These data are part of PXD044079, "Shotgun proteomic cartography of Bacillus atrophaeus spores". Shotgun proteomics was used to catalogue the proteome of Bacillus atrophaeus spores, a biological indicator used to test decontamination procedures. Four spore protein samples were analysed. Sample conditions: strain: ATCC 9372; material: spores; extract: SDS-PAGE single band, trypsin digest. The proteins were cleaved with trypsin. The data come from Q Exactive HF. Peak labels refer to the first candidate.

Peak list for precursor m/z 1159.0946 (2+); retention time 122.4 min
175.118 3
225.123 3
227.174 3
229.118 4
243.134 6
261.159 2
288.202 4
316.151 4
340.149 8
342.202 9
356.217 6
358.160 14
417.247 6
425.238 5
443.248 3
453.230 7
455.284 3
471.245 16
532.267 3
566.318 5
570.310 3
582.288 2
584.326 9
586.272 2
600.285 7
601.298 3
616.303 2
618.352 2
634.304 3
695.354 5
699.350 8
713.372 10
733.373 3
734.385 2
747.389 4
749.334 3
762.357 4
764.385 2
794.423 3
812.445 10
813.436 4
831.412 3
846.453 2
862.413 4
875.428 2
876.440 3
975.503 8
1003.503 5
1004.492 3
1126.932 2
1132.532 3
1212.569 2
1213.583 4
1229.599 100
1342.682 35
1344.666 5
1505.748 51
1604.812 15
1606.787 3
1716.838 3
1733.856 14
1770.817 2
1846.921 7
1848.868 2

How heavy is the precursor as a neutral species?
Taking the proton mass 1.00728 off the m/z and then multiplying by 2 gives 2316.175 Da.

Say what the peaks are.
1229.599 y(10); 1505.748 y(12); 1342.682 y(11); 471.245 b(4); 1604.812 y(13); 358.160 b(3); 1733.856 y(14); 713.372 b(6); 812.445 b(7); 584.326 b(5); 342.202 int. LDI; 340.149 b(3)-H2O; 975.503 b(8); 453.230 b(4)-H2O; 1846.921 y(15); 417.247 y(3); 243.134 b(2); 356.217 int. ILE; 695.354 b(6)-H2O; 566.318 b(5)-H2O; 1003.503 y(8); 288.202 y(2); 229.118 int. LD; 762.357 y(6); 794.423 b(7)-H2O; 175.118 y(1); 443.248 a(4); 225.123 b(2)-H2O; 532.267 y(4); 1132.532 y(9); 1716.838 y(14)-NH3; 455.284 int. LDIL; 227.174 int. IL; 1212.569 y(10)-NH3

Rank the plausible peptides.
- ELDILEVYLPEQLTEDELR (almost certain, 99%)

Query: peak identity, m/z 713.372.
Ion b(6) is the peak at m/z 713.372: the first 6 residues (ELDILE), charge 1+.

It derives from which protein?
GatB/YqeY domain-containing protein (BATR1942_11010, A0ABN3ZAZ7), residues 83 to 101.

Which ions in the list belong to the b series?
b2, b3, b4, b5, b6, b7 and b8.

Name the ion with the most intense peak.
The identity of the m/z 1229.599 peak is y(10): the last 10 residues (PEQLTEDELR), charge 1+.